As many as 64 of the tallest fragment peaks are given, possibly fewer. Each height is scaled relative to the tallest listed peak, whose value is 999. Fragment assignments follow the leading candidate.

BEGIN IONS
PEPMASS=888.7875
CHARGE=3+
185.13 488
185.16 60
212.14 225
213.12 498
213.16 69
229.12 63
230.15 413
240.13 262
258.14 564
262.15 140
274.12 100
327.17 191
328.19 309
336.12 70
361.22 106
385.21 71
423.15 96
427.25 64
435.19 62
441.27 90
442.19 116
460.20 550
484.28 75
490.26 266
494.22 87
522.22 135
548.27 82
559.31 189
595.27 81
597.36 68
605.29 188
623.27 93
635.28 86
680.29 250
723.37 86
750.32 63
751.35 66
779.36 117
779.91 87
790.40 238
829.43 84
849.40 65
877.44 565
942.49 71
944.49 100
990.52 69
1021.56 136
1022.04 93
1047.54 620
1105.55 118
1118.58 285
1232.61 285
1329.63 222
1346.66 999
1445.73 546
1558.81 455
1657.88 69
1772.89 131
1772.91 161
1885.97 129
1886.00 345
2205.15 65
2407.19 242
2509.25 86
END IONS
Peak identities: y(2) +SR = 262.15; y(3) +V = 361.22; y(4) +E = 490.26; y(5) +D = 605.29; y(7) +GK = 790.40; y(8) +S = 877.44; y(9) +I = 990.52; y(10) +G = 1047.54; y(11) +A = 1118.58; y(12) +N = 1232.61; y(13) +N = 1346.66; y(14) +V = 1445.73; y(14)++ = 723.37; y(15) +L = 1558.81; y(15)++ = 779.91; y(16) +V = 1657.88; y(16)++ = 829.43; y(17) +D = 1772.91; y(18) +L = 1886.00; y(20)++ +GV = 1021.56; y(21) +Y = 2205.15; y(23) +SD = 2407.19; b(2) +[Carbamidomethyl]-VT = 258.14; b(4) +SD = 460.20; b(5) +Y = 623.27; b(6) +G = 680.29; b(7) +V = 779.36; y(13)-NH3 = 1329.63; b(2)-H2O = 240.13; b(3)-H2O = 327.17; b(4)-H2O = 442.19; a(2) = 230.15; a(5) = 595.27; int VL-CO = 185.16; int VL = 213.16; int LD = 229.12; int VLD = 328.19; int DYG = 336.12; int GVLD = 385.21; int SDYG = 423.15; int VLDV = 427.25; int DYGV = 435.19; int LDVL = 441.27
Ranking:
* [Carbamidomethyl]-VTSDYGVLDVLVNNAGISGKDEVSR: 70%
Observed mass: 2663.341 Da

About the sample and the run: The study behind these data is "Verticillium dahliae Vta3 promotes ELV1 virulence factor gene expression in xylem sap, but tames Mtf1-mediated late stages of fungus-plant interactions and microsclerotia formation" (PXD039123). Taxon: Verticillium dahliae JR2. Sample details: strain: JR2; material: mycelium; medium: potato dextrose medium; time: 5 days growth; extract: GFP-Trap pull-down eluate. Digestion of the proteins employed trypsin. Spectrometer: Q Exactive HF. Multiply charged fragments may be listed at their singly charged m/z, since the data were charge-deconvoluted.